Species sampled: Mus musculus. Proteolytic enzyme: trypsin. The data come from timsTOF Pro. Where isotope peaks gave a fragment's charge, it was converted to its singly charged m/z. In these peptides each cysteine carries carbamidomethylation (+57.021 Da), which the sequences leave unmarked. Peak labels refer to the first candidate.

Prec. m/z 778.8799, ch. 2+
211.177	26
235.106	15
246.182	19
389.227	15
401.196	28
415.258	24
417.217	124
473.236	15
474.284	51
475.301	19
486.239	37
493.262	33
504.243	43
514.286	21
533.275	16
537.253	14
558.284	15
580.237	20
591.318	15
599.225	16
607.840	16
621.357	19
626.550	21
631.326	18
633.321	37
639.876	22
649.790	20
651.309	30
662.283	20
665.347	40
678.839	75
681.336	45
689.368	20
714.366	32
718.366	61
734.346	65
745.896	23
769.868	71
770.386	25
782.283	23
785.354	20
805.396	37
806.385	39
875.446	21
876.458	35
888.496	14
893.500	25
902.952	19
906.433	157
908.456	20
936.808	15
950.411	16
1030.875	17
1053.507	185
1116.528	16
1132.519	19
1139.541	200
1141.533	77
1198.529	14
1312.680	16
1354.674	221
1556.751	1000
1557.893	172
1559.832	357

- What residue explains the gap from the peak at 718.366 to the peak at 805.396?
  The distance between the peaks is 87.030, which fits the residue mass of serine (S), 87.032.

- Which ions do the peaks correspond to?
  246.182 y2 | 474.284 y4 | 718.366 y6 | 805.396 y7 | 906.433 y8 | 1053.507 y9 | 1354.674 y11 | 417.217 b3 | 504.243 b4 | 651.309 b5 | 486.239 b4-H2O | 734.346 b6-H2O | 950.411 b8-H2O | 389.227 a3 | 769.868 precursor-H2O++ | 1556.751 precursor

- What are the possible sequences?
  {"MAK[+86.0368]SFTSEDDLVK": "fairly high, 90%"}

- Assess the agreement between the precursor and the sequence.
  Theoretical m/z 778.8793; mass error +0.8 ppm.